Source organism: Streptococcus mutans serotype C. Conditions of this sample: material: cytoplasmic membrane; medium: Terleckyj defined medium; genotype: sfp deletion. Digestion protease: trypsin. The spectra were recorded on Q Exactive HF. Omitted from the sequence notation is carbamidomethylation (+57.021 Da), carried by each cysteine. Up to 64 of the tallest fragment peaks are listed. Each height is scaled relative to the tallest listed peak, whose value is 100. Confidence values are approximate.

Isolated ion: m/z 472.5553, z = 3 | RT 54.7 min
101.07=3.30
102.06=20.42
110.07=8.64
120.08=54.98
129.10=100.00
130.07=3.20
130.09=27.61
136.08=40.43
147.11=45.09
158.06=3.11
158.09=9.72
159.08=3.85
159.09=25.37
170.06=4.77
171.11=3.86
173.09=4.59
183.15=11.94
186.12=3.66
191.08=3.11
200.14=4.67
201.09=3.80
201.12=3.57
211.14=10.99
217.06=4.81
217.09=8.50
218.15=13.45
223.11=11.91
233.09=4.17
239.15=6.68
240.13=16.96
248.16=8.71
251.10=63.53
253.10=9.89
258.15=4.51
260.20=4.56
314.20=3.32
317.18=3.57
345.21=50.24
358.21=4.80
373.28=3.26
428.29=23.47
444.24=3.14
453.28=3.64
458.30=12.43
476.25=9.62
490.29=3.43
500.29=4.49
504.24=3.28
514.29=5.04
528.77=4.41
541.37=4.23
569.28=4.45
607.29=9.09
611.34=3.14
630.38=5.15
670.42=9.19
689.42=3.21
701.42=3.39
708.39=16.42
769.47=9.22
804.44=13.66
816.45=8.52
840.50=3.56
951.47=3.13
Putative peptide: DYWM(ox)DAKETLK
How sure: 0.99
Formula: C63H94N14O21S; Calculated monoisotopic mass: 1414.6439 Da; Intensity explained: 52%
Peaks accounted for: y1 (147.11) | y2 (260.20) | y4 (490.29) | y6 (689.42) | y6++ (345.21) | y7 (804.44) | y8++ (476.25) | y9++ (569.28) | y1-H2O (129.10) | y1-NH3 (130.09) | a2 (251.10) | Imm-E (102.06) | Imm-Y (136.08) | Imm-W (159.09)